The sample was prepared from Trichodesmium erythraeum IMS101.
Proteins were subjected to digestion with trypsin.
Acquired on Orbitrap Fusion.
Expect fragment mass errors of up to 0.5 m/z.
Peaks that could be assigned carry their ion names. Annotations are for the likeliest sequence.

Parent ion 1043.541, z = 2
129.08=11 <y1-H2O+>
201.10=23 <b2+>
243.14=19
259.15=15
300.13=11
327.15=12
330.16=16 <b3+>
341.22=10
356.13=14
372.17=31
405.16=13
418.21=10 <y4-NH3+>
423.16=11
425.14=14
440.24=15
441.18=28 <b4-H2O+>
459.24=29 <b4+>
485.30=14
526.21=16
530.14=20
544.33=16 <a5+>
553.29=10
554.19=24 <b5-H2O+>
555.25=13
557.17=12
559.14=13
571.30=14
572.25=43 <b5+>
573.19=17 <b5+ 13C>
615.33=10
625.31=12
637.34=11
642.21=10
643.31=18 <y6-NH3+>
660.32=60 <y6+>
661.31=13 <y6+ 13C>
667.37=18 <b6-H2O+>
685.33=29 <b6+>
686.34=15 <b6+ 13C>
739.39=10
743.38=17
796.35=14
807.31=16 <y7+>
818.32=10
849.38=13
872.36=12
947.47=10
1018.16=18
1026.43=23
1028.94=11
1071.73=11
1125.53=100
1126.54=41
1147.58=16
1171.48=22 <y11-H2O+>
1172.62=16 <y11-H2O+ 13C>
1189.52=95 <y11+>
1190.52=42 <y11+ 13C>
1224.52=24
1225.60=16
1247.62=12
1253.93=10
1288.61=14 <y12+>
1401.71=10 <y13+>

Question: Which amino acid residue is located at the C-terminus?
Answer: K, lysine.

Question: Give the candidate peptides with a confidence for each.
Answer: {"SLEELIIVPGVEM(ox)PQNSSK": 0.99}

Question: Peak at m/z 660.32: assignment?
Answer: m/z 660.32 corresponds to y6+, i.e. the last 6 residues (PQNSSK), charge 1+.